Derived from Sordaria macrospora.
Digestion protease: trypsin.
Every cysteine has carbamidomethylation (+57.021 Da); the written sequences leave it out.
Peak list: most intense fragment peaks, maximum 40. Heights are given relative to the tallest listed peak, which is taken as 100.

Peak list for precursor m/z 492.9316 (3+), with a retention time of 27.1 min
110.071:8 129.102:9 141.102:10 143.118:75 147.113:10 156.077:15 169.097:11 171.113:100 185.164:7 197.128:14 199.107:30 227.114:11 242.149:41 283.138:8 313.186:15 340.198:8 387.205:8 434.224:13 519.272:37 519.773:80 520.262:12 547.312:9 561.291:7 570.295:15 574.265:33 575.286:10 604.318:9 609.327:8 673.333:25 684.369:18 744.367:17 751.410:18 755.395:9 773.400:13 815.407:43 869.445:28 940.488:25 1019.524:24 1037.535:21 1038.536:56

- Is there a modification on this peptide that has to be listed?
  No modifications to list.

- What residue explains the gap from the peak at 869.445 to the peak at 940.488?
  A difference of 71.043 is observed; it matches alanine (A), residue mass 71.037.

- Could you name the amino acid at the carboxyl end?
  Lysine (K).

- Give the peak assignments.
  147.113: y1, 434.224: y4, 547.312: y5, 684.369: y6, 755.395: y7, 869.445: y8, 940.488: y9, 1037.535: y10, 519.272: y10^2, 242.149: b3, 129.102: y1-18, 1019.524: y10-18, 561.291: y11-17^2, 609.327: y12-18^2, 283.138: internal PAN, 604.318: internal PANAHL, 110.071: immonium H

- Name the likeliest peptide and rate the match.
  GAIPTPANAHLGTEK
Certainty: 0.98

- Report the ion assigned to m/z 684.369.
  The peak at m/z 684.369 comes from y6, that is, the last 6 residues (HLGTEK), charge 1+.

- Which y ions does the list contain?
  y1, y4, y5, y6, y7, y8, y9 and y10.

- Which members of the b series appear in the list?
  b3.